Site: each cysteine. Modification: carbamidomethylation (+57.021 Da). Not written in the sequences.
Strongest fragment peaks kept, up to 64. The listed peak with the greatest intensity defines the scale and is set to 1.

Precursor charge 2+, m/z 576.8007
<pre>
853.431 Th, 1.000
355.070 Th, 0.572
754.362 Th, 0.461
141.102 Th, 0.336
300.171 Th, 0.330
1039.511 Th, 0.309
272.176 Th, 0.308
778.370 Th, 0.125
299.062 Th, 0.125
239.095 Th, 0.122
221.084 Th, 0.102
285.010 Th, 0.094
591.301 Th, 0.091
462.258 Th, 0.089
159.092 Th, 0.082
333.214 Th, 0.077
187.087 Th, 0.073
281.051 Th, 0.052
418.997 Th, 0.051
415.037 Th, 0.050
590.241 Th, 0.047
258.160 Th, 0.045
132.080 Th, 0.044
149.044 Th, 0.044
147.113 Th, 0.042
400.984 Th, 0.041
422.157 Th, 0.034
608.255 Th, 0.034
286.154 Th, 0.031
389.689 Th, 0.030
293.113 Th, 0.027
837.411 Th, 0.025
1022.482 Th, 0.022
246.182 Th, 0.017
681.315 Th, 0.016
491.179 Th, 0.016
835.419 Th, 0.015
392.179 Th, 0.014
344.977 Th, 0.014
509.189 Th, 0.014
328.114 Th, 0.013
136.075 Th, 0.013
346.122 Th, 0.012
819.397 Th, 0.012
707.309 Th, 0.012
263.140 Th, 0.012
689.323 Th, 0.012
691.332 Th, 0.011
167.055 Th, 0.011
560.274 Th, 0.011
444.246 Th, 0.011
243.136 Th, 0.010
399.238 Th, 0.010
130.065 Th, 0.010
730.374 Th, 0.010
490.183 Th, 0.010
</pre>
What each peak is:
- 147.113: y1
- 246.182: y2
- 333.214: y3
- 462.258: y4
- 591.301: y5
- 754.362: y6
- 853.431: y7
- 1039.511: y8
- 300.171: b2
- 399.238: b3
- 444.246: y4-H2O
- 835.419: y7-H2O
- 1022.482: y8-NH3
- 272.176: a2
- 258.160: internal-WV-CO
- 263.140: internal-VY
- 286.154: internal-WV
- 293.113: internal-YE
- 328.114: internal-EES-H2O
- 346.122: internal-EES
- 392.179: internal-VYE
- 422.157: internal-YEE
- 509.189: internal-YEES
- 136.075: Y immonium
- 159.092: W immonium
Putative IDs:
#1 IWVYEESVK (0.99)
PTMs: none
Elemental formula: C55H81N11O16
Calculated monoisotopic mass: 1151.5863 Da
Explained intensity: 59%
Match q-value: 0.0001
Residues the ladder does not order: none

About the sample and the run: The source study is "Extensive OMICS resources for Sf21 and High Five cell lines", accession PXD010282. Species listed for the study: Spodoptera frugiperda and Trichoplusia ni. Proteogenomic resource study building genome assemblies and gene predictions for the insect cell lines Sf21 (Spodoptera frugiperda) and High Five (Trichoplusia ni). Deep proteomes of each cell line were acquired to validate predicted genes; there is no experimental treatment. Proteins were cut into peptides with trypsin. Fragment peaks have been charge-reduced to 1+ wherever their charge could be determined.